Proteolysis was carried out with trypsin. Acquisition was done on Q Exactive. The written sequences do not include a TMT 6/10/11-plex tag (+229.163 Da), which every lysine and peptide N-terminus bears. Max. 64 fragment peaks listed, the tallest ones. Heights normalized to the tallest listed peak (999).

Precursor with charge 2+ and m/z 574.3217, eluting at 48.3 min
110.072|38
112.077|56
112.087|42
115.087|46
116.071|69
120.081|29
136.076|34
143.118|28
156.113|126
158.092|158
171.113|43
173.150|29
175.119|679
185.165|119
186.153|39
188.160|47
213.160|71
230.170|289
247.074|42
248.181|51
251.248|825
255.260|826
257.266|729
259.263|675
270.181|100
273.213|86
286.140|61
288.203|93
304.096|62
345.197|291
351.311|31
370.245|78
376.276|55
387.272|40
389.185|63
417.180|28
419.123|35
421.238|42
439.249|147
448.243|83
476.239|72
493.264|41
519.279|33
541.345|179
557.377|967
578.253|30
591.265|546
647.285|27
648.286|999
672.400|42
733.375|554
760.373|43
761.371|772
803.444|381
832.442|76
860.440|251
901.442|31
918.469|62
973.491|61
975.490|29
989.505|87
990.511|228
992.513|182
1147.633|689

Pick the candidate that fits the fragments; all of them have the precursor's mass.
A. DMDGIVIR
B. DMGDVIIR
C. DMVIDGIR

Result: A, DMDGIVIR. The number of matched b and y ions is 12 for A, 8 for B and 7 for C.

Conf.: 99%
Ions assigned:
b4 648.286
y5 557.377
b5 761.371
prec 1147.633
y1 175.119
a5 733.375
b3 591.265
y7 803.444
b1 345.197
intact tag 230.170
b6 860.440
y1-NH3 158.092
internal IV-CO 185.165
internal GIV 270.181
y2 288.203
a2 448.243
y3-NH3 370.245
a6 832.442
b2 476.239
internal IV 213.160
internal MDG 304.096
internal DGI 286.140
internal GI 171.113
Imm-R-NH3 112.087
y6 672.400
internal MD 247.074
y3 387.272
internal GI-CO 143.118
internal MDGI 417.180